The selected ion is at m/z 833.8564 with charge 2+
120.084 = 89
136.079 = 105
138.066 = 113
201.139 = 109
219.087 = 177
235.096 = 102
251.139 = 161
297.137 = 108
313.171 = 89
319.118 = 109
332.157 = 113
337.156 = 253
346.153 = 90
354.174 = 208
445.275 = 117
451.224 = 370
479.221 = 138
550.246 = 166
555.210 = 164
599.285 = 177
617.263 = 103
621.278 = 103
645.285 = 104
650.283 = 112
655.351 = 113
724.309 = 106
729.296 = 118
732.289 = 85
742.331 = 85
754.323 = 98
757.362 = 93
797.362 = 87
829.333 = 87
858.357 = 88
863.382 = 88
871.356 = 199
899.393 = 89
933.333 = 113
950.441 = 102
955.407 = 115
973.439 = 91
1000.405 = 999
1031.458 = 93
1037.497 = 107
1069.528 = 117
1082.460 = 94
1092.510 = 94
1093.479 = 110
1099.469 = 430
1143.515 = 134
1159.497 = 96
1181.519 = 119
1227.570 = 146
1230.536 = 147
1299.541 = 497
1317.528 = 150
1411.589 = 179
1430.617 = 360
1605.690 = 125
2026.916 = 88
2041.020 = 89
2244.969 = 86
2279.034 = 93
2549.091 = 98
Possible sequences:
1) HLGDMTSEEVMSLMS, probability 0.99
Modified residues: none
Formula: C67H111N17O26S3
Calculated monoisotopic mass: 1665.7048 Da
Cleavages seen: 7 of 14
Source protein: Cathepsin S (CTSS, P25774)
Taxon: Homo sapiens
Precursor neutral mass: 1665.698 Da
Stretches of unproven order: H1-S7, M14-S15
Peak labels:
550.246  b10++
650.283  b12-H2O++
724.309  b7-H2O+
742.331  b7+
871.356  b8+
1000.405  b9+
1099.469  b10+
1230.536  b11+
1299.541  b12-H2O+
1317.528  b12+
1430.617  b13+

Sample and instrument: This sample is of Homo sapiens origin. Conditions of this sample: run type: fraction series; strain: IHW09093; material: HLA-homozygous B lymphoblastoid cells; medium: RPMI with 15% fetal bovine serum and sodium pyruvate; extract: HLA-DQ-bound peptides (SPVL3 antibody affinity eluate); fraction: RP-HPLC fraction 24. The experiment did not involve protease digestion of the sample. These spectra were measured on TripleTOF 5600.